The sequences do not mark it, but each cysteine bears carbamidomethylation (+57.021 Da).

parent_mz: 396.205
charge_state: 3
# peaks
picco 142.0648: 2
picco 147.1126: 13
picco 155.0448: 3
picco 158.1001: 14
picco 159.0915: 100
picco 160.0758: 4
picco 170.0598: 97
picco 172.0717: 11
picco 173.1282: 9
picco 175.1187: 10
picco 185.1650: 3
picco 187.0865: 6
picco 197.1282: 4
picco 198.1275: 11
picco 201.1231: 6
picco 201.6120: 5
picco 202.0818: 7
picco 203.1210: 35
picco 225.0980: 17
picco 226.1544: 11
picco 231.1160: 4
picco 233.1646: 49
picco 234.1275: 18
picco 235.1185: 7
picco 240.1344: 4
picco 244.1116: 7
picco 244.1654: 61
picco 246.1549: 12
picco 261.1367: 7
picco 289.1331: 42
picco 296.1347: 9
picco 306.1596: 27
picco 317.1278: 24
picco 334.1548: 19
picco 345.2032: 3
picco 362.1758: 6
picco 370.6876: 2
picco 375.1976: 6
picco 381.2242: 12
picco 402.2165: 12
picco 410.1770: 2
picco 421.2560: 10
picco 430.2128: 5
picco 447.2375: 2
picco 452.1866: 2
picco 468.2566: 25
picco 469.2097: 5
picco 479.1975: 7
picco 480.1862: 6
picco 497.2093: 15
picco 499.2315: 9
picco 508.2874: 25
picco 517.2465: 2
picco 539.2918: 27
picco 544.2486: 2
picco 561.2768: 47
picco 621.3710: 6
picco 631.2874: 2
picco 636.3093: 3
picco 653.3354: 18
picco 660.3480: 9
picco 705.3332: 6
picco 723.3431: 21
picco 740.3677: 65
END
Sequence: WFISNASHPK 0.99
Chemical formula: C56H79N15O14; Calculated mass: 1185.5931 Da; Intensity explained: 42%; Cleavages seen: 8 of 9; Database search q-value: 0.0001; From protein: Acyl-CoA dehydrogenase family member 11 (acds-10, O01590); Protein positions: 750-759; Neutral mass: 1185.593 Da; Order not shown by the fragments: W1-F2
Peak assignments:
147.11  y1
159.09  immonium W
226.15  y2-H2O
244.17  y2
296.13  internal ASH
306.16  a2
334.15  b2
362.18  y7-NH3 2+
370.69  y7 2+
381.22  y3
410.18  internal NASH
447.24  b3
468.26  y4
539.29  y5
631.29  b5-NH3
636.31  y6-NH3
653.34  y6
723.34  y7-NH3
740.37  y7

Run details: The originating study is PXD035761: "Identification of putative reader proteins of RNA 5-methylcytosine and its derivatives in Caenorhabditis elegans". Sample origin: Caenorhabditis elegans. Recorded for this sample: material: whole worm lysate, RNA bait pulldown; time: gravid adult; medium: NGM plates with E. coli HB101. Proteins were proteolysed with trypsin. The spectra were recorded on Q Exactive. Fragment m/z values are singly charged equivalents where a charge could be assigned, and as recorded otherwise.